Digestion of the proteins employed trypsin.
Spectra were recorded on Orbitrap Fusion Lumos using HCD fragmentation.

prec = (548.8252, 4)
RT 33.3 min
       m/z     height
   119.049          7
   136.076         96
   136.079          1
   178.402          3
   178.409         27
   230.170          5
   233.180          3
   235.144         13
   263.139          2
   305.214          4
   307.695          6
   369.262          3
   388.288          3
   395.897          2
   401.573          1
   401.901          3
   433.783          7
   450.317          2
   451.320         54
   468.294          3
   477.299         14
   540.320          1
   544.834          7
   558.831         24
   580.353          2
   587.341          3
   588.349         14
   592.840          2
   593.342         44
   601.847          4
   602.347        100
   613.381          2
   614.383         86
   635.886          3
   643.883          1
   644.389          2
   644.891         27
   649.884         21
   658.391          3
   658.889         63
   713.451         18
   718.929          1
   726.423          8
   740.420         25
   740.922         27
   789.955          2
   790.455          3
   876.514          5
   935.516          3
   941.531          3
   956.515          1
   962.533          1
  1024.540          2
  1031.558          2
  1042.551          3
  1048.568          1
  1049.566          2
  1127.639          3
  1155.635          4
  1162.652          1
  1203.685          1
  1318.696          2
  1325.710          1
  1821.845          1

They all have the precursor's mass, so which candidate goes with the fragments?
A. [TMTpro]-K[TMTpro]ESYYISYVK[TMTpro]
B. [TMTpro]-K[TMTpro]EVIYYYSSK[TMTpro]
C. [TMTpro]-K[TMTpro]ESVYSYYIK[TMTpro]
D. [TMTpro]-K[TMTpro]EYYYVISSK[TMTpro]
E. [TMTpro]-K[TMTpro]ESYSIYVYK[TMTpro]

(E)
b and y ions that find a matching peak: 7 for A, 3 for B, 4 for C, 3 for D and 14 for E.

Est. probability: 99%
Identified fragments:
mz,ion
136.076,imm. Y
235.144,int YV-CO
263.139,int YV
305.214,cleaved tag
307.695,y2^2+
369.262,b1^2+
433.783,b2^2+
451.320,y1
468.294,b3-H2O^2+
477.299,b3^2+
558.831,b4^2+
593.342,b5-H2O^2+
602.347,b5^2+
614.383,y2
649.884,b6-H2O^2+
658.889,b6^2+
713.451,y3
740.420,b7^2+
740.922,b7^2+ isotope
789.955,b8^2+
790.455,b8^2+ isotope
876.514,y4
1203.685,b5